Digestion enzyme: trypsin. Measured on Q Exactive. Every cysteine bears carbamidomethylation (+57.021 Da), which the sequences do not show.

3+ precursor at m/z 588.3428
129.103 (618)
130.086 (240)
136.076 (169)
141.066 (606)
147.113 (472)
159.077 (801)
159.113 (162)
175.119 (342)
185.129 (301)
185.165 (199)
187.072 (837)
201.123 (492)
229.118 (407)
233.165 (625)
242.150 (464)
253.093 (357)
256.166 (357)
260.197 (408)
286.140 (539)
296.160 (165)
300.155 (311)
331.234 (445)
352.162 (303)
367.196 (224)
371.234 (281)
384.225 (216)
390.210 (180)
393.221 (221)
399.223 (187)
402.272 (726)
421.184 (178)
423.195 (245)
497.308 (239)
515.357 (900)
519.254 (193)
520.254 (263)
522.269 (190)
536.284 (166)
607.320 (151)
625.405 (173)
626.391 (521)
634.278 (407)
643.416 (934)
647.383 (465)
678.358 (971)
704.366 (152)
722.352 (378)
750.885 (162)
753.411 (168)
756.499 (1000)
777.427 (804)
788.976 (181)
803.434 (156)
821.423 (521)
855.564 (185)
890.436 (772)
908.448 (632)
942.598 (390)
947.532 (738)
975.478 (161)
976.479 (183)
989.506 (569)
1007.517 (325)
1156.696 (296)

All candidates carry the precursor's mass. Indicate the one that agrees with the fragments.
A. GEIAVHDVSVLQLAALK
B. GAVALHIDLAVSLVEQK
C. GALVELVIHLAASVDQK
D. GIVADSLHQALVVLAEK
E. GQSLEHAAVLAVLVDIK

A

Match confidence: secure, 99%
Peak labels:
129.103: y1-H2O
130.086: y1-NH3
147.113: y1
159.077: a2
185.129: internal IA
187.072: b2
242.150: internal LQ
253.093: internal HD
256.166: internal LAA
260.197: y2
300.155: b3
331.234: y3
352.162: internal VHD
384.225: internal QLAA
402.272: y4
515.357: y5
607.320: b6
626.391: y6-NH3
643.416: y6
647.383: y12++
722.352: b7
756.499: y7
788.976: y15++
821.423: b8
855.564: y8
890.436: b9-H2O
908.448: b9
942.598: y9
989.506: b10-H2O
1007.517: b10
1156.696: y11
Probable co-eluting peptide: FLPDKAIDLIDEAGSR (3+, m/z 587.31): y1 175.119, y4 390.210, y5 519.254, y6 634.278, y9 975.478